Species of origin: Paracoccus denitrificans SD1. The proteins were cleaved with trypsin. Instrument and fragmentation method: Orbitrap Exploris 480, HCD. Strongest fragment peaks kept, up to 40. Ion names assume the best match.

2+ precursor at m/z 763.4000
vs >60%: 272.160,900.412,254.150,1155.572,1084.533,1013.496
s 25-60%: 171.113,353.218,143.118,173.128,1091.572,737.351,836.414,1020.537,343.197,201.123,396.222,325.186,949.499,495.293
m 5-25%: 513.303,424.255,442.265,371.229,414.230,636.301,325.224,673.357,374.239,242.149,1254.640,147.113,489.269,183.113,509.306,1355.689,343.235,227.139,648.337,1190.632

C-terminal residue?
Lysine, written K.

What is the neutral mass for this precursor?
1524.785 Da, the result of (m/z minus 1.00728) times 2.

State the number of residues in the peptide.
Peptide length = 14 residues.

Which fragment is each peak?
| m/z | ion |
|---|---|
| 143.118 | a2 |
| 147.113 | y1 |
| 171.113 | b2 |
| 173.128 | int VT-CO |
| 183.113 | int VT-H2O |
| 201.123 | int VT |
| 242.149 | int VAA |
| 254.150 | b3-H2O |
| 272.160 | b3 |
| 343.197 | int TVAA |
| 343.235 | a4 |
| 353.218 | b4-H2O |
| 371.229 | b4 |
| 374.239 | y3 |
| 424.255 | b5-H2O |
| 442.265 | b5 |
| 489.269 | y4 |
| 495.293 | b6-H2O |
| 513.303 | b6 |
| 636.301 | y5 |
| 737.351 | y6 |
| 836.414 | y7-CH4SO |
| 900.412 | y7 |
| 949.499 | y8-CH4SO |
| 1013.496 | y8 |
| 1020.537 | y9-CH4SO |
| 1084.533 | y9 |
| 1091.572 | y10-CH4SO |
| 1155.572 | y10 |
| 1254.640 | y11 |
| 1355.689 | y12 |

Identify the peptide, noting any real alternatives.
- AVTVAAIYTM(ox)DNIK (99%)

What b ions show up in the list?
b2, b3, b4, b5 and b6.

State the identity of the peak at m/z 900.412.
Assignment for m/z 900.412: y7, i.e. the last 7 residues (YTMDNIK), charge 1+.